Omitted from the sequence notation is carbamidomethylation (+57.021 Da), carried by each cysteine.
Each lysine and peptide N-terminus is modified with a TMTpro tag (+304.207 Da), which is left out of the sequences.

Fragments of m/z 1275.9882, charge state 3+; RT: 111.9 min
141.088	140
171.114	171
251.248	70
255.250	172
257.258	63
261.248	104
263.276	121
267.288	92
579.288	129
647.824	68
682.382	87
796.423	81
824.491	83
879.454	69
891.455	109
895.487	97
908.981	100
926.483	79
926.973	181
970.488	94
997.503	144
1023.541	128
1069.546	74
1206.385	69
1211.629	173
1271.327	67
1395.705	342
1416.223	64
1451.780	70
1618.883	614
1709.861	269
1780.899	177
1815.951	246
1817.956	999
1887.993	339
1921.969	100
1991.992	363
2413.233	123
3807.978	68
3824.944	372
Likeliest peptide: NYTLDSAAATTPQAAASAPTPAPAASAASAAACAK
Chance of being right: 0.90
Elemental formula: C151[13C]14H267N41[15N]4O56S; Mass error: -1.9 ppm; Share of listed intensity explained: 43%; Bonds covered: 10 of 34; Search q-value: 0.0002; From protein: Acetyltransferase component of pyruvate dehydrogenase complex (Dlat, G3H2H5); Residues: 177-211; Organism: Cricetulus griseus; Order not shown by the fragments: N1-A7, P12-A14, A16-S17, P19-T20, P21-S29, C33-K35
Explained peaks: 682.382 -> y3, 895.487 -> y6, 908.981 -> y17^2, 1023.541 -> y20^2, 1069.546 -> b7, 1211.629 -> b9, 1395.705 -> b11-H2O, 1618.883 -> y15, 1709.861 -> b14, 1780.899 -> b15, 1887.993 -> y18, 1921.969 -> b17-NH3, 1991.992 -> b18-H2O, 2413.233 -> y24

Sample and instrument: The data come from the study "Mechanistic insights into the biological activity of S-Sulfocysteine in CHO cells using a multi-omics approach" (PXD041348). Species: Cricetulus griseus. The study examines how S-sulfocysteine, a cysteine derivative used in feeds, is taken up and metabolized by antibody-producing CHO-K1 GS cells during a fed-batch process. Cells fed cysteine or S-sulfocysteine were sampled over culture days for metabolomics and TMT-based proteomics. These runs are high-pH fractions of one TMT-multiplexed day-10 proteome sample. Peptides were generated by digestion with trypsin. The data come from timsTOF Pro.